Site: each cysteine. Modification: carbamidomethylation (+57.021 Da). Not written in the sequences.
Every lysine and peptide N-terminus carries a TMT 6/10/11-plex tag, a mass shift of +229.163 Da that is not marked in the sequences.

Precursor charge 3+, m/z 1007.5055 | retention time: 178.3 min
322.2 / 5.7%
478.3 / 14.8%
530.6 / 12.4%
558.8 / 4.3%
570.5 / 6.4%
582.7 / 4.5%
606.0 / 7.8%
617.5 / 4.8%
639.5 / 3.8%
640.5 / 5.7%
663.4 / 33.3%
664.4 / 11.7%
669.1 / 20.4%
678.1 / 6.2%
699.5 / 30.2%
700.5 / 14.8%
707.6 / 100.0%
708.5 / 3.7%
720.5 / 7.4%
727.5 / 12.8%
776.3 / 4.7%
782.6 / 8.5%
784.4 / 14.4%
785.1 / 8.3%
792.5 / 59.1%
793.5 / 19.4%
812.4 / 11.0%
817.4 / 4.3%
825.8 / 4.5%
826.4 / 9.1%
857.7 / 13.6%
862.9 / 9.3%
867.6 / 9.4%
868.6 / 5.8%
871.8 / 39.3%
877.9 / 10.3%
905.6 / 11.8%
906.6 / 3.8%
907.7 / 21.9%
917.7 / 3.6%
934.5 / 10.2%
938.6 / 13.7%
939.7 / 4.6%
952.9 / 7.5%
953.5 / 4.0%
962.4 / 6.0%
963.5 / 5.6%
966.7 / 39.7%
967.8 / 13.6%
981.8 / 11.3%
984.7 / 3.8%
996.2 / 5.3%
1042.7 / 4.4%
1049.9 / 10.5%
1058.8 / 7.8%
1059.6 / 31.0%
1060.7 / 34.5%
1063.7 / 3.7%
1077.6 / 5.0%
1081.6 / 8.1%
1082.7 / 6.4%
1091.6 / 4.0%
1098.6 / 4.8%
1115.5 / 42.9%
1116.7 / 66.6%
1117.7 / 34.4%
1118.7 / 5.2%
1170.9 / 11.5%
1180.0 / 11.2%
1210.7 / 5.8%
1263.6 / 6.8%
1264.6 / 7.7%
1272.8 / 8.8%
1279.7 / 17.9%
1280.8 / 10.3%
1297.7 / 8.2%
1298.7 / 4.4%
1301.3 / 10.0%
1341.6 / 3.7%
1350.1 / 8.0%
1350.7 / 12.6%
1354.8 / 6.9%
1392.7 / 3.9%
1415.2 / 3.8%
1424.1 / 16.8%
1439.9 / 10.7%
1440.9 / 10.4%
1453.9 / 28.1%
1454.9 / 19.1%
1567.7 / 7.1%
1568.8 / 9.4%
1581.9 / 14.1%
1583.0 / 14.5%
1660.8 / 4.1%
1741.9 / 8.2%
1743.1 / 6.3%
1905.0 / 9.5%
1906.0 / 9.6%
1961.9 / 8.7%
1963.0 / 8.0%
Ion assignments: 322.2 y2 | 478.3 y4 | 663.4 y6 | 792.5 y7 | 905.6 y8 | 1059.6 y10 | 530.6 y10 2+ | 1116.7 y11 | 1279.7 y12 | 640.5 y12 2+ | 1439.9 y13 | 720.5 y13 2+ | 1567.7 y14 | 784.4 y14 2+ | 1077.6 y20 2+ | 570.5 b3 | 699.5 b4 | 867.6 b6 | 966.7 b7 | 1081.6 b8 | 1210.7 b9 | 1297.7 b10 | 1354.8 b11 | 1453.9 b12 | 727.5 b12 2+ | 1581.9 b13 | 1741.9 b14 | 871.8 b14 2+ | 1905.0 b15 | 1961.9 b16 | 981.8 b16 2+ | 1058.8 b18 2+ | 1115.5 b19 2+ | 1180.0 b20 2+ | 1350.1 b24 2+ | 1424.1 b25 2+ | 1042.7 y10-NH3 | 1098.6 y11-H2O | 1063.7 b8-H2O | 782.6 b13-H2O 2+ | 1170.9 b20-H2O 2+ | 664.4 y6 M+1 | 700.5 b4 M+1 | 793.5 y7 M+1 | 868.6 b6 M+1 | 906.6 y8 M+1 | 967.8 b7 M+1 | 1082.7 b8 M+1 | 1117.7 y11 M+1 | 1280.8 y12 M+1 | 1298.7 b10 M+1 | 1440.9 y13 M+1 | 1454.9 b12 M+1 | 1583.0 b13 M+1 | 1743.1 b14 M+1 | 1906.0 b15 M+1 | 1963.0 b16 M+1
First choice: LQVEPAVDT(fo)SGVQCYGPGIEGQGVFR
Est. probability: 70%
Runners-up: LQVEPAVDTS(fo)GVQCYGPGIEGQGVFR (confidence 20%)
Protein: Filamin-A (FLNA, P21333)
Measured neutral mass: 3019.495 Da

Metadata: Species of origin: Homo sapiens. Digested with trypsin. Fragmentation: CID; instrument: Orbitrap Fusion Lumos. Fragment masses are of low resolution, good to about 0.5 m/z.